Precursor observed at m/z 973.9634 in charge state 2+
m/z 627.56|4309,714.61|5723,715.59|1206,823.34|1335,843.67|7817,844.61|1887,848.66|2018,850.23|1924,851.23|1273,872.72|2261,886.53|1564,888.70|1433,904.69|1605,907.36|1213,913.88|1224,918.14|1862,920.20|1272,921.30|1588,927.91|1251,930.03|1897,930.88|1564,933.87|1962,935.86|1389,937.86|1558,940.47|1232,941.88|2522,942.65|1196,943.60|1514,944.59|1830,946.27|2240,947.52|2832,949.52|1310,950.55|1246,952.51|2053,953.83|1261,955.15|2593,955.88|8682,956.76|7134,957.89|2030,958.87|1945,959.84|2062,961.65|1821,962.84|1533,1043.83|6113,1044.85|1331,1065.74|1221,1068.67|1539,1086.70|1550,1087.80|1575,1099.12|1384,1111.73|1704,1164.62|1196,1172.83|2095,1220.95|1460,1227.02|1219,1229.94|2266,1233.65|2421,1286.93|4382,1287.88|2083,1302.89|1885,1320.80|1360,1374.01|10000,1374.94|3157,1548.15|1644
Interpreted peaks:
y5	627.56
y6	714.61
y7	843.67
y8	956.76
y9	1043.83
y10	1172.83
y11	1229.94
y12	1286.93
y13	1374.01
b9	904.69
b12	1233.65
b13	1320.80
b9-H2O	886.53
b11-H2O	1086.70
y6 iso1	715.59
y7 iso1	844.61
y8 iso1	957.89
y9 iso1	1044.85
y12 iso1	1287.88
y13 iso1	1374.94
Best hit: EDESISGGESIESPLLER (firm)
Modified residues: none
Molecular formula: C80H131N21O35
Precursor mass error: +0.3 ppm
Bond coverage: 9 of 17
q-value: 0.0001

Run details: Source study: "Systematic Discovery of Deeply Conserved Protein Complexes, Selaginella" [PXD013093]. Biological source: Selaginella moellendorffii. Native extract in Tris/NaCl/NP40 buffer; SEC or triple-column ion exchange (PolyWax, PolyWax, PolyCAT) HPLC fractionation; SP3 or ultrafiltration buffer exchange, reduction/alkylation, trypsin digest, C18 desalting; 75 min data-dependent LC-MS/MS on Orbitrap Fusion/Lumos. Sample details: run type: fraction series; material: green tissue; extract: native protein extract, size exclusion chromatography; fraction: SEC fraction 20. Peptides were generated by digestion with trypsin. Run on Orbitrap Fusion Lumos. Fragment masses are of low resolution, good to about 0.5 m/z.